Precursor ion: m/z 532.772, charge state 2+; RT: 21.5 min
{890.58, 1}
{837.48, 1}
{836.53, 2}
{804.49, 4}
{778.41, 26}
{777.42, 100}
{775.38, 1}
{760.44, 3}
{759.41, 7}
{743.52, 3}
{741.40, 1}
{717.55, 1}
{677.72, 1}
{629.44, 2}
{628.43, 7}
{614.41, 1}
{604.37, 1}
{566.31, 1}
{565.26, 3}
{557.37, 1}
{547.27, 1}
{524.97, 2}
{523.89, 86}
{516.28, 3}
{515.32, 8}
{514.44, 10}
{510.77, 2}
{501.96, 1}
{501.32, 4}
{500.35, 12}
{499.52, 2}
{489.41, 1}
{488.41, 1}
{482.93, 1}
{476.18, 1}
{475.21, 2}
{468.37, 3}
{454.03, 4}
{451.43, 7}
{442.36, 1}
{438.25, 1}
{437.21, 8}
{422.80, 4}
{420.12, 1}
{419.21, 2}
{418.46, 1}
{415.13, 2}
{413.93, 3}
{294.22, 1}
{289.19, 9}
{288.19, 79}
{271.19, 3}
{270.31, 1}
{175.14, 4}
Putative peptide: YGTDKPDLR (99%)
Calculated monoisotopic mass: 1063.5298 Da
Bonds covered: 7 of 8
Measured neutral mass: 1063.529 Da
Order not fixed by the main ion series: P6-D7
Fragment assignments: 777.42 b7, 523.89 prec-H2O(2+), 288.19 y2, 778.41 b7 13C, 500.35 y4, 437.21 b4, 628.43 y5, 759.41 b7-H2O, 451.43 y8(2+), 501.32 y4 13C, 422.80 y7(2+), 175.14 y1, 565.26 b5, 271.19 y2-NH3, 743.52 y6, 419.21 b4-H2O, 629.44 y5 13C, 566.31 b5 13C, 438.25 b4 13C

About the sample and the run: Cell pellets sonicated, proteins separated by SDS-PAGE with in-gel digestion, or S-Trap plus basic pH reversed-phase fractionation for pairwise pellets; supernatants enriched with StrataClean beads then gel. C18 nanoLC, CID data-dependent MS/MS on LTQ Orbitrap, Velos Pro or Elite. Cleaved with trypsin. The experiment used CID for fragmentation. Fragments were measured at unit resolution, so match them within 0.5 m/z.